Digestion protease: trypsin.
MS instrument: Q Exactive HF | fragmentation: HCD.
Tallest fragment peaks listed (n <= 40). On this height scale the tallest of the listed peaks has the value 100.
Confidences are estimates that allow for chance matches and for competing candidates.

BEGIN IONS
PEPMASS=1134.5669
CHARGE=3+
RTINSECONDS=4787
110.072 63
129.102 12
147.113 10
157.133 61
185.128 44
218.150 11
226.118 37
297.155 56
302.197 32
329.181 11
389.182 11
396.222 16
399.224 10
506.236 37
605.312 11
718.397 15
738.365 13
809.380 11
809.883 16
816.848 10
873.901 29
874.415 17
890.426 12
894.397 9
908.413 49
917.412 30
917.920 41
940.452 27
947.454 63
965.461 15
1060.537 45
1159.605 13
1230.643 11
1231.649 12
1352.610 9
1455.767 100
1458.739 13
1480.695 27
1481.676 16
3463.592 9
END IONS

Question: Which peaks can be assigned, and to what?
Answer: H immonium = 110.072; y1-H2O+ = 129.102; y1+ = 147.113; a2+ = 157.133; b2+ = 185.128; y2+ = 218.150; int PQ = 226.118; int PQA = 297.155; y3-NH3+ = 329.181; int PQAV = 396.222; b4+ = 399.224; y4+ = 506.236; y5+ = 605.312; y6+ = 718.397; b15++ = 809.380; b15++ M+1 = 809.883; b16++ = 873.901; y8+ = 890.426; b17-H2O++ = 908.413; b17++ = 917.412; b17++ M+1 = 917.920; b9+ = 940.452; y9+ = 947.454; b18-NH3++ = 965.461; y10+ = 1060.537; y11+ = 1159.605; y12+ = 1230.643; y12+ M+1 = 1231.649; y14+ = 1455.767; b14+ = 1480.695

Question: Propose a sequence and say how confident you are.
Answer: AIVDAGFEHPSEVQHESIPQAVLGGDIVC(+57.02)QAK (very high, 99%)

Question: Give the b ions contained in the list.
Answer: b2, b4, b9, b14, b15, b16 and b17.

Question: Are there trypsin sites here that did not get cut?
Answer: The peptide contains none.

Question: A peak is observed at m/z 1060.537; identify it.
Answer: The peak at m/z 1060.537 belongs to y10+, i.e. the last 10 residues (LGGDIVCQAK), charge 1+.

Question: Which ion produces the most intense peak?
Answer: Assignment for m/z 1455.767: y14+, i.e. the last 14 residues (PQAVLGGDIVCQAK), charge 1+.